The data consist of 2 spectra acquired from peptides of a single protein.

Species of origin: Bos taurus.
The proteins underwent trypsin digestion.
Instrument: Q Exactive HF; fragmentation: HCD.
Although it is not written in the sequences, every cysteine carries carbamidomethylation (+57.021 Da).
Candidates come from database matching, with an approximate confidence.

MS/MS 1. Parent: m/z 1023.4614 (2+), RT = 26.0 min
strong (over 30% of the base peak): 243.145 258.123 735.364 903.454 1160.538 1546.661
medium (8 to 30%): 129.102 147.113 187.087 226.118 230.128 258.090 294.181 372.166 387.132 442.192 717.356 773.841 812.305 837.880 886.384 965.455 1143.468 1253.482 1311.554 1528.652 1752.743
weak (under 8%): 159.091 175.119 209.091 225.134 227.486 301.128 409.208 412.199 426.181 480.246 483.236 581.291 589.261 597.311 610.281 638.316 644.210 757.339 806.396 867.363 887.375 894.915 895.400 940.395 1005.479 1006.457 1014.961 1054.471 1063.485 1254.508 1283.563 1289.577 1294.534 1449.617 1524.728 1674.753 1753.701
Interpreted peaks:
- y1 +K, 147.113
- y2 +F, 294.181
- y3 +D, 409.208
- y4 +A, 480.246
- y5 +T, 581.291
- y6 +G, 638.316
- y7 +P, 735.364
- y8 +A, 806.396
- y9 +P, 903.454
- y10 +C, 1063.485
- y11 +P, 1160.538
- y12 +E, 1289.577
- y13 +C, 1449.617
- y14 +P, 1546.661
- y14^2, 773.841
- y15 +K, 1674.753
- y15^2, 837.880
- y16^2 +N, 894.915
- b2 +AW, 258.123
- b3 +N, 372.166
- b5 +KP, 597.311
- b6 +C, 757.339
- b7 +E, 886.384
- b9 +PC, 1143.468
- b11 +PA, 1311.554
- b16, 1752.743
- y1-18, 129.102
- y7-18, 717.356
- y14-18, 1528.652
- b4-17, 483.236
- b11-17, 1294.534
- a2, 230.128
- a11, 1283.563
- p-17^2, 1014.961
- internal APG, 226.118
- internal NK, 243.145
- internal PC, 258.090
- internal WN, 301.128
- internal PCE, 387.132
- internal PCPA, 426.181
- internal PGTAD, 442.192
- internal PGTADF, 589.261
- internal PCEPC, 644.210
- imm. W, 159.091
Rank 1: AWNKPCEPCPAPGTADFK (secure)

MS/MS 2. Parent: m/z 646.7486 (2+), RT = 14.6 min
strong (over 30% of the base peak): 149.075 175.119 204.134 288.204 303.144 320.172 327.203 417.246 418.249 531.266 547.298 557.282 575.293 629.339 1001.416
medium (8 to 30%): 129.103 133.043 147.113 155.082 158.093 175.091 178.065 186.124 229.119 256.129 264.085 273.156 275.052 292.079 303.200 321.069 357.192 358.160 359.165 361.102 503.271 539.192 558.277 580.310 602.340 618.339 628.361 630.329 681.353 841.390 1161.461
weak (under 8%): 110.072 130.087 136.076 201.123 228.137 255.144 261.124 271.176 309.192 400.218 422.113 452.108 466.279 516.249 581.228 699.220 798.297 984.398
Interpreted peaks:
- y1 +K, 147.113
- y2 +G, 204.134
- y3 +V, 303.200
- y4 +N, 417.246
- y5 +Y, 580.310
- y6 +T, 681.353
- y7 +C, 841.390
- y8 +C, 1001.416
- y9 +C, 1161.461
- y9^2, 581.228
- b2 +MC, 292.079
- b3 +C, 452.108
- y1-18, 129.103
- y1-17, 130.087
- y2-18, 186.124
- y4-17, 400.218
- y8-17, 984.398
- a2, 264.085
- internal CTYN, 539.192
- imm. C(cam), 133.043
- imm. Y, 136.076
Rank 1: MCCCTYNVGK (secure)

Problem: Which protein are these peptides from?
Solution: Fibrillin-2 (FBN2, F1MTZ4).